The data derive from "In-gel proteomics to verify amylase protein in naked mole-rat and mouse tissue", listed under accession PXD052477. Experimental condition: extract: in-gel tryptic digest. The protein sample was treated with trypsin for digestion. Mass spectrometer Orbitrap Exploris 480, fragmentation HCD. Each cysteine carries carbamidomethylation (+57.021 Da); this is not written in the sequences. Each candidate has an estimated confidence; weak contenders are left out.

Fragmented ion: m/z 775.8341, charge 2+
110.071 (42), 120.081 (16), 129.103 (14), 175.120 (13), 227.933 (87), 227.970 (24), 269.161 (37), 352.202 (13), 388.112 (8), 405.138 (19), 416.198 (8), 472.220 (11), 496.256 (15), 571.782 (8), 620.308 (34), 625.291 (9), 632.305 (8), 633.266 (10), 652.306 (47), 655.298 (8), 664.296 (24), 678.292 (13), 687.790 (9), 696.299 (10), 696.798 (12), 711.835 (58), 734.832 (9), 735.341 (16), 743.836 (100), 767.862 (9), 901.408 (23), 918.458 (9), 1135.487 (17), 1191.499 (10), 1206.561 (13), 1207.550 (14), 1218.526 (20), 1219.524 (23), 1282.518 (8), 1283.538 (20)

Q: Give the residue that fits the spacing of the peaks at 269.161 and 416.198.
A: Here the gap is 147.037, a match for methionine (M) with oxidation with its residue mass of 147.035.

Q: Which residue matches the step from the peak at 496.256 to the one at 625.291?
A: A residue mass of 129.043, that of glutamate (E), matches the observed gap of 129.035.

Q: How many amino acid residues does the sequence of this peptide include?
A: 12 residues long.

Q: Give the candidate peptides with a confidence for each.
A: (-17.03)-QRIDEFESM(+15.99)M(+15.99)HL
Assignment confidence: very high

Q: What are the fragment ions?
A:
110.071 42 imm(H)
120.081 16 imm(F)
129.103 14 ?
175.120 13 ?
227.933 87 ?
227.970 24 ?
269.161 37 y2
352.202 13 y3-CH4SO
388.112 8 ?
405.138 19 ?
416.198 8 y3
472.220 11 ?
496.256 15 b4
571.782 8 ?
620.308 34 ?
625.291 9 b5
632.305 8 ?
633.266 10 y10-H2O 2+
652.306 47 ?
655.298 8 ?
664.296 24 ?
678.292 13 ?
687.790 9 ?
696.299 10 ?
696.798 12 ?
711.835 58 ?
734.832 9 ?
735.341 16 ?
743.836 100 p-CH4SO 2+
767.862 9 ?
901.408 23 b7
918.458 9 ?
1135.487 17 b9
1191.499 10 ?
1206.561 13 ?
1207.550 14 ?
1218.526 20 ?
1219.524 23 ?
1282.518 8 b10
1283.538 20 y10

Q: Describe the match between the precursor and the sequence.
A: By calculation the m/z is 775.8343, which means an error of -0.3 ppm.

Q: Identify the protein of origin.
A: Ermin (Ermn, Q5EBJ4, Mus musculus), residues 270 to 281; the same sequence is also encoded elsewhere (other genes: 1).

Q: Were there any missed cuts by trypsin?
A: Yes: after R2 (1 in all).

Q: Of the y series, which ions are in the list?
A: y2, y3 and y10.